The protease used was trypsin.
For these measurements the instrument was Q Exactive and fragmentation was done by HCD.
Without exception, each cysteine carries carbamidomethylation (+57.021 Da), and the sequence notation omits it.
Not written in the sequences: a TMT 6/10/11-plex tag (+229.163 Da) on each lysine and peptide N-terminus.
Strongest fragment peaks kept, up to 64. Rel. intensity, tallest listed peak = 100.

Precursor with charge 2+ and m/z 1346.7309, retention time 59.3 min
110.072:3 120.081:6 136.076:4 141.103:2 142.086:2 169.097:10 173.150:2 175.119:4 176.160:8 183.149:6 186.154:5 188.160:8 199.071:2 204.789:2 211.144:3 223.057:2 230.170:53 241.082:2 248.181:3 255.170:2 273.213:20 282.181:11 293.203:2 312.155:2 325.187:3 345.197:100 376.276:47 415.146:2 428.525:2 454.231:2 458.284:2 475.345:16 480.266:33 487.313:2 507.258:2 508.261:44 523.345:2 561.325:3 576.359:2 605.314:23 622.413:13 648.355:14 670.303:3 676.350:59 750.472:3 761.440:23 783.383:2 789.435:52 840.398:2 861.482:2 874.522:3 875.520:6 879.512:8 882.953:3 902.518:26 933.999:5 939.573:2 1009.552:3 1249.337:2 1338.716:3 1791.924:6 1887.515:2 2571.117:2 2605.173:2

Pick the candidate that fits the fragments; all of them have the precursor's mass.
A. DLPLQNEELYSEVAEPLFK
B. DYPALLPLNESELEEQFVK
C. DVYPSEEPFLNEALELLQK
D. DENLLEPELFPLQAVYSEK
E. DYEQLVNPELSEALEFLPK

DYPALLPLNESELEEQFVK, listed as B. Per candidate, the matched b and y ions number 4 for A, 11 for B, 2 for C, 2 for D and 3 for E.

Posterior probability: 99%
Assignments: 120.081 -> Imm-F, 136.076 -> Imm-Y, 141.103 -> int. PA-CO, 169.097 -> int. PA, 183.149 -> int. LP-CO, 211.144 -> int. LP, 230.170 -> whole tag, 282.181 -> int. PAL, 325.187 -> int. PLN, 345.197 -> b1, 376.276 -> y1, 454.231 -> int. PLNE, 475.345 -> y2, 480.266 -> a2, 508.261 -> b2, 605.314 -> b3, 622.413 -> y3, 648.355 -> a4, 670.303 -> int. PLNESE, 676.350 -> b4, 750.472 -> y4, 761.440 -> a5, 789.435 -> b5, 874.522 -> a6, 879.512 -> y5, 902.518 -> b6, 1338.716 -> b10-NH3